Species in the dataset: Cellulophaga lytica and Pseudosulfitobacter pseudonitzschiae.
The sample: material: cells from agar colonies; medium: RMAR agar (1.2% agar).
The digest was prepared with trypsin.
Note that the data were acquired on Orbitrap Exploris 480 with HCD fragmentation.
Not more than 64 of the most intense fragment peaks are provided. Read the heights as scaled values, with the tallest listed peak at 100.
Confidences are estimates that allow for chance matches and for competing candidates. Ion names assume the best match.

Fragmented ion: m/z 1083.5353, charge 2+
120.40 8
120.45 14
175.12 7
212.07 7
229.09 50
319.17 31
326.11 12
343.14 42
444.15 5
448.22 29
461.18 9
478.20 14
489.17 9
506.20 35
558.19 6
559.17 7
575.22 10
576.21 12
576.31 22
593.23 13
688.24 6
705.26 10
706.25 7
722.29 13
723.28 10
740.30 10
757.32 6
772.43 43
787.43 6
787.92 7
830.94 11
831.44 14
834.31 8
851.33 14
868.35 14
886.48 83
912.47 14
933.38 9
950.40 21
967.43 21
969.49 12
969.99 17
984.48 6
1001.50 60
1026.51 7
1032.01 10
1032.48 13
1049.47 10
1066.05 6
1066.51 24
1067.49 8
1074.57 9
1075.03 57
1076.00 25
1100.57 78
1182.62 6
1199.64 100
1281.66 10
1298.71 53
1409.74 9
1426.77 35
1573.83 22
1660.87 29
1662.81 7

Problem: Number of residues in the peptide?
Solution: 19 residues in total.

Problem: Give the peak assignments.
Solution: 175.12 (y1), 212.07 (b2-NH3), 229.09 (b2), 319.17 (y3), 326.11 (b3-NH3), 343.14 (b3), 448.22 (y4), 478.20 (a4), 489.17 (b4-NH3), 506.20 (b4), 575.22 (b5-H2O), 576.21 (b5-NH3), 576.31 (y5), 593.23 (b5), 722.29 (b6-H2O), 723.28 (b6-NH3), 740.30 (b6), 772.43 (y7), 830.94 (y15^2), 831.44 (y15^2 M+1), 851.33 (b7-NH3), 868.35 (b7), 886.48 (y8), 912.47 (y16^2), 950.40 (b8-NH3), 967.43 (b8), 969.49 (y17^2), 969.99 (y17^2 M+1), 984.48 (y9-NH3), 1001.50 (y9), 1026.51 (y18^2), 1049.47 (b9-NH3), 1075.03 (p-NH3^2), 1100.57 (y10), 1182.62 (y11-NH3), 1199.64 (y11), 1298.71 (y12), 1409.74 (y13-NH3), 1426.77 (y13), 1573.83 (y14), 1660.87 (y15)

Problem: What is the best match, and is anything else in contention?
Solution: NNNYSFQVVVDNPVKEGSR
ID confidence: 99%

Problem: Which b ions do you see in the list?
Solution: b2, b3, b4, b5, b6, b7 and b8.

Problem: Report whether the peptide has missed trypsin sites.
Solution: 1, located after K15.

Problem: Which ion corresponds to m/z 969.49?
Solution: That's y17^2 at m/z 969.49, in other words the last 17 residues (NYSFQVVVDNPVKEGSR), charge 2+.

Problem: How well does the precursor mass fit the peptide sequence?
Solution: From the calculated m/z, 1083.5323, an error of +2.7 ppm follows.